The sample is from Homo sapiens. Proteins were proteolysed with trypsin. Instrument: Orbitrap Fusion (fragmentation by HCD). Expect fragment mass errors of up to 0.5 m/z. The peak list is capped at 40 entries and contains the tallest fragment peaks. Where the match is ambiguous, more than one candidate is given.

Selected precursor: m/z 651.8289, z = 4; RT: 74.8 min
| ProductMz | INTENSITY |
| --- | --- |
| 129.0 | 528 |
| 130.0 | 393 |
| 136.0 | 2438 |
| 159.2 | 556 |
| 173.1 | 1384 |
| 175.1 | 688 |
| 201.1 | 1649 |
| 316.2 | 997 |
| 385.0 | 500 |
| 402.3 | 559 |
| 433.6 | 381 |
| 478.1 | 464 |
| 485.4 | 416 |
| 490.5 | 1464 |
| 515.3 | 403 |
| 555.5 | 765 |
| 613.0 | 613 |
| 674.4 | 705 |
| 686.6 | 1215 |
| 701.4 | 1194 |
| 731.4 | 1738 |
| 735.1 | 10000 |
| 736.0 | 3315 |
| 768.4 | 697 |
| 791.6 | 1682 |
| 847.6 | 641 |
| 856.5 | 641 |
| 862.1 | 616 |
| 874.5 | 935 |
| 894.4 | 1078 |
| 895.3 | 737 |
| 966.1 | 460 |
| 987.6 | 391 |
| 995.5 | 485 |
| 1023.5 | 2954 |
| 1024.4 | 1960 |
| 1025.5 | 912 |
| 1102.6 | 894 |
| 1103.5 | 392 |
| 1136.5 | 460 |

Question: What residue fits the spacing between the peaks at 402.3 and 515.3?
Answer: The peaks are 113.0 apart, matching leucine or isoleucine (L/I) with residue mass 113.1.

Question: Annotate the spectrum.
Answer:
136.0	imm Y
159.2	imm W
175.1	y1
402.3	y3
490.5	y11+++
515.3	y4
555.5	y8++
613.0	y9++
674.4	b5
686.6	y10++
701.4	y5
731.4	b6
735.1	y11++
791.6	y12++
894.4	b7
895.3	b7 13C
966.1	y15++
995.5	a8
1023.5	b8
1024.4	b8 13C
1136.5	b9

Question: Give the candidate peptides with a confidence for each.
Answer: IRSWMGYELPFDRHDWIINR, 0.99

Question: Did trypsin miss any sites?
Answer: Missed cleavages: 2; C-terminal to R2 and R13.

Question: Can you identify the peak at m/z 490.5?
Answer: The m/z 490.5 peak is y11+++, meaning the last 11 residues (PFDRHDWIINR), charge 3+.

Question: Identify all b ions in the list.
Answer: b5, b6, b7, b8 and b9.